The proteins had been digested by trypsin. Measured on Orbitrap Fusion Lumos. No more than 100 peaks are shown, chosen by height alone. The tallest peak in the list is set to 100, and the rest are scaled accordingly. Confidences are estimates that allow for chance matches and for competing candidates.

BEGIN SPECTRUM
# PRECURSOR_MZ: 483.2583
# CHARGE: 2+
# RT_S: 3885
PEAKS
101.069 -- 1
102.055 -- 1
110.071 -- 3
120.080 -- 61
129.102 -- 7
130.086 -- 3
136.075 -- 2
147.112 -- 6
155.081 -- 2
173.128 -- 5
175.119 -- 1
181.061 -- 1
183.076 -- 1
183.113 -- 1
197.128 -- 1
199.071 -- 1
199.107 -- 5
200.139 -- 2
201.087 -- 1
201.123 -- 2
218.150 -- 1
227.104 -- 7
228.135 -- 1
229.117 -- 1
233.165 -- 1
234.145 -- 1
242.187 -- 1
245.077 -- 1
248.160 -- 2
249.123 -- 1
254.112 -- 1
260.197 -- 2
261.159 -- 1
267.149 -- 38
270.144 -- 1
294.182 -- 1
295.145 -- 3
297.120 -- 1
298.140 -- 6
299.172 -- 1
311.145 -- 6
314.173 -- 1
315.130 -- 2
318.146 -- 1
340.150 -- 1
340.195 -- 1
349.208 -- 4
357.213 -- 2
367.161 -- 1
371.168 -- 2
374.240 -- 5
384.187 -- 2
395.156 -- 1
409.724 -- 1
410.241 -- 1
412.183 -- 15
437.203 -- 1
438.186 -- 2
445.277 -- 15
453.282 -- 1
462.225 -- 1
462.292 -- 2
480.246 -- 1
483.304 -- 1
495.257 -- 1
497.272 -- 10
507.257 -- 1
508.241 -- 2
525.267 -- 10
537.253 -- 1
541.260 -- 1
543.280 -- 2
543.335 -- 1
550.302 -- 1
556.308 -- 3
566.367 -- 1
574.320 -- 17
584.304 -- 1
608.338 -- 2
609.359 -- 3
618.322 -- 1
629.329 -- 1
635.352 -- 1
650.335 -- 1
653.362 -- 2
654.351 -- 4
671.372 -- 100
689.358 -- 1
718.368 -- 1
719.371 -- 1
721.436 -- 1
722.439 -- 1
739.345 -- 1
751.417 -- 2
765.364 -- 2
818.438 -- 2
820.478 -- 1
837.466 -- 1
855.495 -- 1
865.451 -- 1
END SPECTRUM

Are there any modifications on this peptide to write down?
The answer is no.

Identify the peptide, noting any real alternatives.
FFPEANLK 0.99

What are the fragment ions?
ion	m/z
immonium E	102.055
immonium F	120.080
y1-18	129.102
y1-17	130.086
y1	147.112
internal EA-18	183.076
internal PE-28	199.107
internal NL-28	200.139
internal EA	201.087
internal PE	227.104
internal NL	228.135
y2-18	242.187
y2	260.197
a2	267.149
b2	295.145
internal EAN-18	297.120
internal PEA	298.140
internal ANL	299.172
internal EAN	315.130
y3-17	357.213
y3	374.240
y7^2+	409.724
internal PEAN	412.183
y4	445.277
internal PEANL	525.267
y5-18	556.308
y5	574.320
y6-18	653.362
y6-17	654.351
y6	671.372
y7	818.438

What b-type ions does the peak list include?
b2.

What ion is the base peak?
The identity of the m/z 671.372 peak is y6: the last 6 residues (PEANLK), charge 1+.